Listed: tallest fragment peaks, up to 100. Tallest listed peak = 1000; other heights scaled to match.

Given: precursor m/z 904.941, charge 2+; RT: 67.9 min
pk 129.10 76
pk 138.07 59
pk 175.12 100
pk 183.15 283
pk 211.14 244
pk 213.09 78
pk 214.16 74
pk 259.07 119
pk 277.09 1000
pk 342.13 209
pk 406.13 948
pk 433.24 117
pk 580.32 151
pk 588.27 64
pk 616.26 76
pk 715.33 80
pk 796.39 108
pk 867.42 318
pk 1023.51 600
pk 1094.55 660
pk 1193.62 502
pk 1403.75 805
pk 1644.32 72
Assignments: {"y1-H2O": 129.10, "internal-PI-CO": 183.15, "internal-PI": 211.14, "b2-CH4SO": 213.09, "b2-H2O": 259.07, "b2": 277.09, "b3-CH4SO": 342.13, "b3": 406.13, "y4": 433.24, "a5": 588.27, "b5": 616.26, "b6": 715.33, "y7": 796.39, "y8": 867.42, "y10": 1023.51, "y11": 1094.55, "y12": 1193.62, "y14": 1403.75}
Possible peptides:
- M(+15.99)EEPIVAGVATDFSQAK (99%)
Intensity explained: 93%
Protein: Aspartate kinase (NMQ05_13965, A0ACD4B3Z8)
Precursor neutral mass: 1807.867 Da
Termini: one end was not made by the enzyme

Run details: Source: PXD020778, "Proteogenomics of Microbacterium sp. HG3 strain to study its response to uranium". Source organism: Microbacterium sp. The proteins underwent trypsin digestion. The experiment used Q Exactive HF as its mass spectrometer.